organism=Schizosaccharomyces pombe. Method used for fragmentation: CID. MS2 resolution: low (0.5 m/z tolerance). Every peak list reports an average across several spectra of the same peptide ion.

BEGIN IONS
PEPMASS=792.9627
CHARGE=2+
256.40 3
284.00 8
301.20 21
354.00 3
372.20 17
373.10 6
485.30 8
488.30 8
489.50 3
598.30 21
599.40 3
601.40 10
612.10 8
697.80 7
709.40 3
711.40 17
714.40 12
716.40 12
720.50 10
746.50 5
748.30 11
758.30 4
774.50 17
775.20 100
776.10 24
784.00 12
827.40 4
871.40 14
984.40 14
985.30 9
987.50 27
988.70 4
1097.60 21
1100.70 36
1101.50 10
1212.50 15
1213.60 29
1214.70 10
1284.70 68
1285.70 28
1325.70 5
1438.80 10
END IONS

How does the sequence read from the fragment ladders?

Converting the precursor at m/z 792.9627 (2+) to neutral mass gives 1583.911 Da.

y ladder, read from the C-terminal end, beginning with water plus a proton (19.018):
y(n) 488.30: +469.28 = unidentified residues
y(n) 601.40: +113.10 = L/I
y(n) 714.40: +113.00 = L/I
y(n) 827.40: +113.00 = L/I
y(n) 987.50: +160.10 = a gap, perhaps C + G
y(n) 1100.70: +113.20 = L/I
y(n) 1213.60: +112.90 = L/I
y(n) 1284.70: +71.10 = A
Subtracting the last y ion from MH+: 300.22 = a gap, perhaps H + Y, or N + W

Reading from the N-terminal end, the b series starts at a proton (1.007):
b2 301.20: +300.19 = a gap, perhaps H + Y, or N + W
b3 372.20: +71.00 = A
b4 485.30: +113.10 = L/I
b5 598.30: +113.00 = L/I
b(n) 758.30: +160.00 = a gap, perhaps C + G
b(n) 871.40: +113.10 = L/I
b(n) 984.40: +113.00 = L/I
b(n) 1097.60: +113.20 = L/I
b(n) 1212.50: +114.90 = D
b(n) 1325.70: +113.20 = L/I
b(n) 1438.80: +113.10 = L/I
Delta (MH+ - H2O - last b): 128.11 = K/Q

These singly charged ions give only part of the sequence: {300.19}ALL{160.00}LLLDLL(K/Q). L = Leu or Ile.

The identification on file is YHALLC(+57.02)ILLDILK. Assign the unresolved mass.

The gap of 300.19 is YH, calculated 300.122.
The gap of 160.00 is C(+57.02), calculated 160.031.
Its calculated mass is 1583.911 Da, and the precursor gives 1583.911.

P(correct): 0.99
Matched peaks:
488.30,y4
601.40,y5 +L
714.40,y6 +L
827.40,y7 +I
987.50,y8 +C(+57.02)
1100.70,y9 +L
1213.60,y10 +L
1284.70,y11 +A
711.40,y12^2 +H
301.20,b2 +YH
372.20,b3 +A
485.30,b4 +L
598.30,b5 +L
758.30,b6 +C(+57.02)
871.40,b7 +I
984.40,b8 +L
1097.60,b9 +L
1212.50,b10 +D
1325.70,b11 +I
1438.80,b12 +L
284.00,b2-17
354.00,b3-18
784.00,prec-18^2
599.40,b5 M+1
985.30,b8 M+1
1101.50,y9 M+1
1214.70,y10 M+1
1285.70,y11 M+1